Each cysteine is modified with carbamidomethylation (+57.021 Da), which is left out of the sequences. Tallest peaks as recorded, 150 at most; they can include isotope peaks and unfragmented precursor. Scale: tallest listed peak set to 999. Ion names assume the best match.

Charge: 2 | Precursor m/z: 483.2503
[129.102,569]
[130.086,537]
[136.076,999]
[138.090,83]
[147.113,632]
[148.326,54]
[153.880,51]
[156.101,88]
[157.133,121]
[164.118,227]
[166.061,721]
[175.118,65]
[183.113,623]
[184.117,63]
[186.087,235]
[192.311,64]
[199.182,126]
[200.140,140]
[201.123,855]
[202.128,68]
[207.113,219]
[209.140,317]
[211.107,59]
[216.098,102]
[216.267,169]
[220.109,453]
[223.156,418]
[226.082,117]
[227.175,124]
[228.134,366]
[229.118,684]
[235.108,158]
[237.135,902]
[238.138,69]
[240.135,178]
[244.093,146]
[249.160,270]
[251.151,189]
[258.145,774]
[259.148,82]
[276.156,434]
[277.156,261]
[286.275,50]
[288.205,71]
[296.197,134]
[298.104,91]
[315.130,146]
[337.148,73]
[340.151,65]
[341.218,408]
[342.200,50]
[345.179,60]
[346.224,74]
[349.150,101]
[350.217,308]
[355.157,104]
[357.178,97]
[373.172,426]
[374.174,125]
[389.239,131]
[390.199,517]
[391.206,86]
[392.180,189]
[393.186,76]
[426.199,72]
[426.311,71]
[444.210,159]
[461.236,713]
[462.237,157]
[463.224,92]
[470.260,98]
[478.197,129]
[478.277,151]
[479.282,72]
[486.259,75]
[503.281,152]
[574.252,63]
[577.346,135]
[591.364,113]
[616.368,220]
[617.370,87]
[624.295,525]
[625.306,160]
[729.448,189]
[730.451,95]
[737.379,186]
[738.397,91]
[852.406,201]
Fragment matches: y1-H2O (129.102), y1-NH3 (130.086), immonium Y (136.076), y1 (147.113), int. AN (186.087), a2 (201.123), a2 13C (202.128), int. YA-CO (207.113), b2-H2O (211.107), int. NE-CO (216.098), int. NE-H2O (226.082), b2 (229.118), int. YA (235.108), int. NE (244.093), int. LY-CO (249.160), y2-H2O (258.145), y2-H2O 13C (259.148), y2 (276.156), int. LY (277.156), int. ANE (315.130), b3 (342.200), int. YAN (349.150), y3-NH3 (373.172), y3-NH3 13C (374.174), y3 (390.199), y3 13C (391.206), int. DLY (392.180), int. DLY 13C (393.186), y4-NH3 (444.210), y4 (461.236), int. LYAN (462.237), y5 (624.295), y6 (737.379), y7 (852.406)
Top candidate: LDLYANEK
Probability correct: 99%
Competing matches: -
Monoisotopic mass: 964.4866 Da
Explained intensity: 54%
Cleavages seen: 7 of 7
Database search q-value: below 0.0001
From protein: Fructose-1,6-bisphosphatase class 1 (fbp, B4F298)
Neutral mass: 964.486 Da
Probable co-eluting peptide: VHIINLEK (2+, m/z 483.29): b2 (237.135), b3 (350.217), y3 (389.239), y4 (503.281), b5 (577.346), y5 (616.368), y6 (729.448)

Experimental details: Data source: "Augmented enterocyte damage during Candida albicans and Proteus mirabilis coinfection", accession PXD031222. The study covers Candida albicans and Proteus mirabilis HI4320. Pellets were bead-beaten in SDS lysis buffer; supernatants were concentrated on C4 SPE. Proteins were reduced, alkylated, acetone-precipitated and digested with trypsin/LysC. Nano-LC on a 50 cm C18 column, positive ESI, Q Exactive HF data-dependent Top15 HCD, label-free. The sample: strain: HI4320; medium: KBM cell culture medium; treatment: none (unconditioned medium); time: 5 h. Enzyme used for proteolysis: trypsin. Instrument of acquisition: Q Exactive HF.